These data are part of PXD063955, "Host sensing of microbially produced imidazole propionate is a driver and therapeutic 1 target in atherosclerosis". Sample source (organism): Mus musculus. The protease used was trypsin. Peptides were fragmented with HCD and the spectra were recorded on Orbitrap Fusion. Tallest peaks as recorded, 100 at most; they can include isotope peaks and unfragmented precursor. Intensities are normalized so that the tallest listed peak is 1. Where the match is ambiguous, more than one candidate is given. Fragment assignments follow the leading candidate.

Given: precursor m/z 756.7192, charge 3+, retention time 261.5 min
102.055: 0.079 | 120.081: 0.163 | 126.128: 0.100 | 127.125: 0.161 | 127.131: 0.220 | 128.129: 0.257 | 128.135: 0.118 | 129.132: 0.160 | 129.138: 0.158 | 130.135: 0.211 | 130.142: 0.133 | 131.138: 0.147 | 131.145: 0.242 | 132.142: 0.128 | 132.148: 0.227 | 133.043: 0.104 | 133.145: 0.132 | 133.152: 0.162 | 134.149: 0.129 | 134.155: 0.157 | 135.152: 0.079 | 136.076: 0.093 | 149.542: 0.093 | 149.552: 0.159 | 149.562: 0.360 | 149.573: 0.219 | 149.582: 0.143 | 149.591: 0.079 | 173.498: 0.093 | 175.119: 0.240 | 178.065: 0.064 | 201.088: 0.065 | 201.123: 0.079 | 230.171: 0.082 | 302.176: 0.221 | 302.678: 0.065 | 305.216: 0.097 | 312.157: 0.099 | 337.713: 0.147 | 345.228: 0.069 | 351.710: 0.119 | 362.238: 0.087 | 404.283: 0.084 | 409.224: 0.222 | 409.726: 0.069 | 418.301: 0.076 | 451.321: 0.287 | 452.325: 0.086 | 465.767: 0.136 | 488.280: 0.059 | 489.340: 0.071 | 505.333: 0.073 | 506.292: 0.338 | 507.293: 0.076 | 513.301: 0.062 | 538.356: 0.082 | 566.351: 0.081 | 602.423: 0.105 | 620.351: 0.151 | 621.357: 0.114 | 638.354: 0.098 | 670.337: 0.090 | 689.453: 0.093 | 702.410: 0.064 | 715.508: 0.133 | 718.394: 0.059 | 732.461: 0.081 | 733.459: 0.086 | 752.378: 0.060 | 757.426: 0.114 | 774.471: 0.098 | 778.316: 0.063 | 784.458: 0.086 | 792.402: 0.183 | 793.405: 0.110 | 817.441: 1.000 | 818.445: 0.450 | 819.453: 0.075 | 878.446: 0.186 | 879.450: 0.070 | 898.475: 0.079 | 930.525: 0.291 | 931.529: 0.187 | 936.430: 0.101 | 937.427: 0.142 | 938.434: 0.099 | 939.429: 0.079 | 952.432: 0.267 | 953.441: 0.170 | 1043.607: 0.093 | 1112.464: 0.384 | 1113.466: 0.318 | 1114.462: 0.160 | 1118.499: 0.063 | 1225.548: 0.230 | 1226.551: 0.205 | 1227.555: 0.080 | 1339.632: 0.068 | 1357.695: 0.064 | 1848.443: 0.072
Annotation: {"175.119": "y1 +R", "345.228": "y3 +AV", "620.351": "y5 +FQ", "792.402": "y7 +GD", "952.432": "y8 +C(cam)", "1112.464": "y9 +C(cam)", "1225.548": "y10 +L", "362.238": "b1 +(tmtpro)-G", "506.292": "b3 +SG", "702.410": "b5 +PV", "817.441": "b6 +D", "930.525": "b7 +L", "1043.607": "b8 +L", "488.280": "b3-H2O", "312.157": "internal PVD", "120.081": "imm(F)", "133.043": "imm(C(cam))", "305.216": "tag ion", "126.128": "tag reporter", "127.125": "tag reporter", "127.131": "tag reporter", "128.129": "tag reporter", "128.135": "tag reporter", "129.132": "tag reporter", "129.138": "tag reporter", "130.135": "tag reporter", "130.142": "tag reporter", "131.138": "tag reporter", "131.145": "tag reporter", "132.142": "tag reporter", "132.148": "tag reporter", "133.145": "tag reporter", "133.152": "tag reporter", "134.149": "tag reporter", "134.155": "tag reporter", "135.152": "tag reporter", "507.293": "b3 M+1", "621.357": "y5 M+1", "793.405": "y7 M+1", "818.445": "b6 M+1", "819.453": "b6 M+2", "931.529": "b7 M+1", "953.441": "y8 M+1", "1113.466": "y9 M+1", "1114.462": "y9 M+2", "1226.551": "y10 M+1", "1227.555": "y10 M+2"}
Plausible peptides:
  (tmtpro)-GSGPVDLLLC(cam)C(cam)GDFQAVR [99%]
Modified residues: a TMTpro tag on the N-terminus, carbamidomethylation on C10 and carbamidomethylation on C11 | Theoretical neutral mass: 2267.1363 Da | Precursor mass error: -0.2 ppm | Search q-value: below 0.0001 | Taxon: Mus musculus | Precursor neutral mass: 2267.136 Da | Stretches of unproven order: S2-G3, P4-V5, G12-D13, F14-Q15, A16-V17